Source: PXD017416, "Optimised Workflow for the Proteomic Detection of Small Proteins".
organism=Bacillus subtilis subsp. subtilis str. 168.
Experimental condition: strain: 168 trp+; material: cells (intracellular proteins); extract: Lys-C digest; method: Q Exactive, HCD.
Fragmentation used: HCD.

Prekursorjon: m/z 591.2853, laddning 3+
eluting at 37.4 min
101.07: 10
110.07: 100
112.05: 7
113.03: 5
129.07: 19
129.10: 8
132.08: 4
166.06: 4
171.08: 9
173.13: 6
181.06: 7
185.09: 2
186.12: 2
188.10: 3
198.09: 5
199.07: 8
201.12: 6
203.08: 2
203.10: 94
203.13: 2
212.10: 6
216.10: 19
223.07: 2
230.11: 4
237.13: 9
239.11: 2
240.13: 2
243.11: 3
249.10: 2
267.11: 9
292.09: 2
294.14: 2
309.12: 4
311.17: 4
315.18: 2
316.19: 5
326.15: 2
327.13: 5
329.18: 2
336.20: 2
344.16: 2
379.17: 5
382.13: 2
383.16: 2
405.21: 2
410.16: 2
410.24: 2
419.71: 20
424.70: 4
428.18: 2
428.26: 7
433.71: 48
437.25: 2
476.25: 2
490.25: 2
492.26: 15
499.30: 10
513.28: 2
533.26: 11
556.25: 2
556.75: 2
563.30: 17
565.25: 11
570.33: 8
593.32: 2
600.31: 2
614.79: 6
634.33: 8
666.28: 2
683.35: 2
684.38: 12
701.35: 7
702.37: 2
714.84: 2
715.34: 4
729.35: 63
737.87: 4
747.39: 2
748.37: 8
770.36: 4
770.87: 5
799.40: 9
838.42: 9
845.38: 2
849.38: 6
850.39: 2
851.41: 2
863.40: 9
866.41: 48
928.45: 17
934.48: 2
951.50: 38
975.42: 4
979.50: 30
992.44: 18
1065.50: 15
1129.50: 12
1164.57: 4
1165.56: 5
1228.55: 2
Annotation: {"y2 +GM[Oxidation]": 223.07, "y3 +R": 379.17, "y4 +I": 492.26, "y5 +A": 563.30, "y6 +A": 634.33, "y7 +N": 748.37, "y8 +D": 863.40, "y9 +E": 992.44, "y10 +H": 1129.50, "y10++": 565.25, "y11 +V": 1228.55, "y11++": 614.79, "y13++ +TV": 714.84, "b2 +TN": 216.10, "b3 +Q": 344.16, "y3-CH4SO": 315.18, "y4-CH4SO": 428.26, "y5-CH4SO": 499.30, "y6-CH4SO": 570.33, "y7-CH4SO": 684.38, "y8-CH4SO": 799.40, "y8-H2O": 845.38, "y9-CH4SO": 928.45, "y9-NH3": 975.42, "y10-CH4SO": 1065.50, "y10-CH4SO++": 533.26, "y10-H2O++": 556.25, "y10-NH3++": 556.75, "y11-CH4SO": 1164.57, "y14-NH3++": 770.36, "b2-H2O": 198.09, "b2-NH3": 199.07, "b3-H2O": 326.15, "b3-NH3": 327.13, "b4-NH3": 428.18, "a2": 188.10, "QTV-H2O internal": 311.17, "QTV internal": 329.18, "VVH internal": 336.20, "HED internal": 382.13, "TVVH internal": 437.25, "immonium Q": 101.07, "immonium H": 110.07, "y14-NH3++ isotope": 770.87, "y11-CH4SO isotope": 1165.56}
Peptide: TNQTVVHEDNAAIRGM[Oxidation] (confidence 0.99)
PTMs: oxidation on M16; Chemical formula: C71H118N24O27S; Intensity explained: 43%; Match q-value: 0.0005; Protein: Large ribosomal subunit protein uL30 (rpmD, P19947); Precursor neutral mass: 1770.834 Da